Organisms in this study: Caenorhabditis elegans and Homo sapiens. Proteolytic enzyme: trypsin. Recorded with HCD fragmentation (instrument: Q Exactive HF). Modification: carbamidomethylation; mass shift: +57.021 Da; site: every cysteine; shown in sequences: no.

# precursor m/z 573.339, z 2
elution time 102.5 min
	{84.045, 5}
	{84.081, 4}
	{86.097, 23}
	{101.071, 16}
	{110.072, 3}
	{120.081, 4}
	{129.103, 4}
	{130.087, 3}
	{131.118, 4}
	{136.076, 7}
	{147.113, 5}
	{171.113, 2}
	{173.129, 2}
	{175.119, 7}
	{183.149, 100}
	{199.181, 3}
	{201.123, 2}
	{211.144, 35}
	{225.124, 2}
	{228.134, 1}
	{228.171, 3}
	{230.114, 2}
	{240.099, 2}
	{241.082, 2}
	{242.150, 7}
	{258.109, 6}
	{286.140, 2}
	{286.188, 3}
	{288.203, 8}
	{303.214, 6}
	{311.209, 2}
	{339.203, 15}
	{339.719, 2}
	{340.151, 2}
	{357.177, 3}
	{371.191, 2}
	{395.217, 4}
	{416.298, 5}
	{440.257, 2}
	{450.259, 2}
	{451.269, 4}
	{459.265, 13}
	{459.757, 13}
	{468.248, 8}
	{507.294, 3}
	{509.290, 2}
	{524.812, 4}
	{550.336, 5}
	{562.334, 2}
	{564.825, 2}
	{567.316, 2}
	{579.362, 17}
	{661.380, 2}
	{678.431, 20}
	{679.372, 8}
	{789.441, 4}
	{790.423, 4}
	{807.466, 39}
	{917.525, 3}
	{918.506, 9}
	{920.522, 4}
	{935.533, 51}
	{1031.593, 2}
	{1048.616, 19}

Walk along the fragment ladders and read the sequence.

The precursor is at m/z 573.339, its charge is 2+, and its neutral mass is 1144.663 Da.

y series, C-terminal end first, starting from the mass of water plus a proton (19.018):
y1 147.113: +128.095 = K
y2 303.214: +156.101 = R
y3 416.298: +113.084 = L/I
y4 579.362: +163.064 = Y
y5 678.431: +99.069 = V
y6 807.466: +129.035 = E
y7 935.533: +128.067 = Q
y8 1048.616: +113.083 = L/I
End of the y ladder to MH+: 97.05 = P

Starting from a proton (1.007), the b series reads from the N-terminus:
b2 211.144: +210.137 = a gap, perhaps L/I + P
b3 339.203: +128.059 = Q
b4 468.248: +129.045 = E
b5 567.316: +99.068 = V

For the matched peptide, PLQEVYIRK, the calculated mass is 1144.660 Da. Note that the steps do not separate L from I.

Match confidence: very high
Peaks accounted for:
- 147.113: y1 +K
- 303.214: y2 +R
- 416.298: y3 +I
- 579.362: y4 +Y
- 678.431: y5 +V
- 339.719: y5^2
- 807.466: y6 +E
- 935.533: y7 +Q
- 1048.616: y8 +L
- 524.812: y8^2
- 211.144: b2 +PL
- 339.203: b3 +Q
- 468.248: b4 +E
- 567.316: b5 +V
- 129.103: y1-H2O
- 130.087: y1-NH3
- 286.188: y2-NH3
- 562.334: y4-NH3
- 917.525: y7-H2O
- 918.506: y7-NH3
- 459.265: y7-H2O^2
- 459.757: y7-NH3^2
- 1031.593: y8-NH3
- 183.149: a2
- 311.209: a3
- 564.825: precursor-NH3^2
- 230.114: internal-QE-CO
- 240.099: internal-QE-H2O
- 242.150: internal-LQ
- 258.109: internal-QE
- 357.177: internal-QEV
- 371.191: internal-LQE
- 84.045: immonium E-H2O
- 84.081: immonium K-NH3
- 86.097: immonium L/I
- 101.071: immonium Q
- 136.076: immonium Y